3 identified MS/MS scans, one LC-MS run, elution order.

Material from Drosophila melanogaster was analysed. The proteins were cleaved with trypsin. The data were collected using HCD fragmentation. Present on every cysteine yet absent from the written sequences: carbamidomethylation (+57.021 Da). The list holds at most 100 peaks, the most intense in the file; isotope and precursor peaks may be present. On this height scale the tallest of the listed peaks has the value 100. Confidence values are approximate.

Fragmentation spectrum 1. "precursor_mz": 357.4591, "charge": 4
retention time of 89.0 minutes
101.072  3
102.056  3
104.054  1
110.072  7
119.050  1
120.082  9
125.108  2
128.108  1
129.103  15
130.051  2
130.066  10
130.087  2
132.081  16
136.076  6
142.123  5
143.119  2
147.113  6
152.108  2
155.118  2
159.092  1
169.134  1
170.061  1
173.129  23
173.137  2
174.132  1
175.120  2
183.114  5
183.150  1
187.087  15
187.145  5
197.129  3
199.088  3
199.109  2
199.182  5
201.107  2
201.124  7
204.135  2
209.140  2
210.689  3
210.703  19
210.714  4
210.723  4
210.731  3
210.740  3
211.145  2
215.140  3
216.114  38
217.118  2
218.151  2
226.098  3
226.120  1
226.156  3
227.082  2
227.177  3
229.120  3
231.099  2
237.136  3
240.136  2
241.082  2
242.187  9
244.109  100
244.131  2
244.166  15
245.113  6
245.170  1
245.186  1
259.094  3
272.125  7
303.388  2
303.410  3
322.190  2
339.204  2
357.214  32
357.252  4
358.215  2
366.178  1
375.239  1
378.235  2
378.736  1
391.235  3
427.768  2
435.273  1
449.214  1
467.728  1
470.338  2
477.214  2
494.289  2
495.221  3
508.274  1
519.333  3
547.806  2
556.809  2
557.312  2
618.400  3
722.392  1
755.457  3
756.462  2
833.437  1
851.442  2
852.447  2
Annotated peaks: y(1) (147.113), y(2) (244.166), y(3) (391.235), y(4) (519.333), y(5) (618.400), y(6) (755.457), y(6)^2 (378.235), y(7)^2 (427.768), y(9)^2 (556.809), b(2) (215.140), y(1)-H2O (129.103), y(1)-NH3 (130.087), y(2)-H2O (226.156), y(9)-H2O^2 (547.806), b(2)-H2O (197.129), a(2) (187.145), imm(E) (102.056), imm(H) (110.072), imm(F) (120.082), y(2) iso1 (245.170), y(6)^2 iso1 (378.736), y(9)^2 iso1 (557.312), y(6) iso1 (756.462)
Leading candidate: LTVEEVHVKFPK as its M+1 isotope
Chance of being right: 90%

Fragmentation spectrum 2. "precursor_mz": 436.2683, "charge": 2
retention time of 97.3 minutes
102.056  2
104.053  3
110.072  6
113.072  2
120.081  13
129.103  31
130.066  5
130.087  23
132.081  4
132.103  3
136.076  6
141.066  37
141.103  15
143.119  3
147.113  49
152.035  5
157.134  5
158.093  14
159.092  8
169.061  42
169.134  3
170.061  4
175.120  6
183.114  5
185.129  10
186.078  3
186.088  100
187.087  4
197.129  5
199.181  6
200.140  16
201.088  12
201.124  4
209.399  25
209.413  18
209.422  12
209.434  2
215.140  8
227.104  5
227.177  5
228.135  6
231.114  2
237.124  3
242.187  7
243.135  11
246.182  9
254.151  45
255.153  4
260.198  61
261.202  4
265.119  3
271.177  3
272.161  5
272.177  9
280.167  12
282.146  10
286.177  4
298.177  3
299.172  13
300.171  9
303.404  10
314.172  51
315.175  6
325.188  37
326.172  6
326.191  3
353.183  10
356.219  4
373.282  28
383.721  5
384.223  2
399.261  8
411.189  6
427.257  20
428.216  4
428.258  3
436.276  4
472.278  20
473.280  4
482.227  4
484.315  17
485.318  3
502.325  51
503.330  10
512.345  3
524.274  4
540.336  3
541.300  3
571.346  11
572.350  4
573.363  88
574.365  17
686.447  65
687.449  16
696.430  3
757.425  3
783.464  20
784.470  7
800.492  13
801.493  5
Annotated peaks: y(1) (147.113), y(2) (260.198), y(3) (373.282), y(4) (502.325), y(5) (573.363), y(6) (686.447), y(7) (800.492), b(2) (186.088), b(3) (299.172), y(1)-H2O (129.103), y(1)-NH3 (130.087), y(2)-H2O (242.187), y(4)-H2O (484.315), y(7)-NH3 (783.464), b(2)-NH3 (169.061), b(3)-NH3 (282.146), b(4)-NH3 (353.183), b(5)-NH3 (482.227), a(2) (158.093), a(3) (271.177), int(LA-CO) (157.134), int(LA) (185.129), int(IL-CO) (199.181), int(NL-CO) (200.140), int(AE) (201.088), int(EI-CO) (215.140), int(IL) (227.177), int(NL) (228.135), int(EI) (243.135), int(LAE) (314.172), int(EIL) (356.219), int(LAEI) (427.257), int(NLAE) (428.216), imm(E) (102.056), y(2) iso1 (261.202), int(LAE) iso1 (315.175), int(LAEI) iso1 (428.258), y(4)-H2O iso1 (485.318), y(4) iso1 (503.330), y(5) iso1 (574.365), y(6) iso1 (687.449), y(7)-NH3 iso1 (784.470), y(7) iso1 (801.493)
Leading candidate: ANLAEILK
Chance of being right: 99%

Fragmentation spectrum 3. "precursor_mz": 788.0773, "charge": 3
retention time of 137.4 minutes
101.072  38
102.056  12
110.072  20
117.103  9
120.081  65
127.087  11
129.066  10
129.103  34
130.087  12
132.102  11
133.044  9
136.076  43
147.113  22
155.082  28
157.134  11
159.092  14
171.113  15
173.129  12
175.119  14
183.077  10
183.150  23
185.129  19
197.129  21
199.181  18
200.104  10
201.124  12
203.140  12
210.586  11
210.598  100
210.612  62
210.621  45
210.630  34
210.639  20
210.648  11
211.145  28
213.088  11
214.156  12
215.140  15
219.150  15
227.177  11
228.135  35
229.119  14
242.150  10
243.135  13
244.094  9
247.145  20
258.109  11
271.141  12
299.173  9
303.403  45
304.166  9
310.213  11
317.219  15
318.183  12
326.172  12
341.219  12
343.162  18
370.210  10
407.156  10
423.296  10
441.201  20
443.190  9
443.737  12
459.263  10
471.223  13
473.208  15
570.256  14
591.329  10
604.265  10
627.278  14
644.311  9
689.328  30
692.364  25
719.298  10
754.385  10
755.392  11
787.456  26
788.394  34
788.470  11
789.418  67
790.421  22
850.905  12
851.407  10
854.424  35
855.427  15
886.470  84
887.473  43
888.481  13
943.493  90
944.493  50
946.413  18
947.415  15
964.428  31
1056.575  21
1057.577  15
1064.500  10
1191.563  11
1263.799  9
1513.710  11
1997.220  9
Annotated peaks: y(1) (147.113), y(3) (317.219), y(6) (692.364), y(8) (886.470), y(8)^2 (443.737), y(9) (943.493), y(10) (1056.575), b(8) (964.428), b(10) (1191.563), y(1)-H2O (129.103), y(1)-NH3 (130.087), b(2)-H2O (213.088), b(3)-H2O (326.172), b(4)-H2O (441.201), b(5)-H2O (604.265), b(6)-H2O (719.298), b(8)-H2O (946.413), a(1) (102.056), int(VQL) (341.219), int(DQV) (343.162), int(YDQ) (407.156), int(PPYD) (473.208), int(PPPYD) (570.256), imm(Q) (101.072), imm(Y) (136.076), y(8) iso1 (887.473), y(8) iso2 (888.481), y(9) iso1 (944.493), b(8)-H2O iso1 (947.415), y(10) iso1 (1057.577)
Leading candidate: ETLDYDQVVQLIGPPPYDLGK as its M+2 isotope
Chance of being right: 90%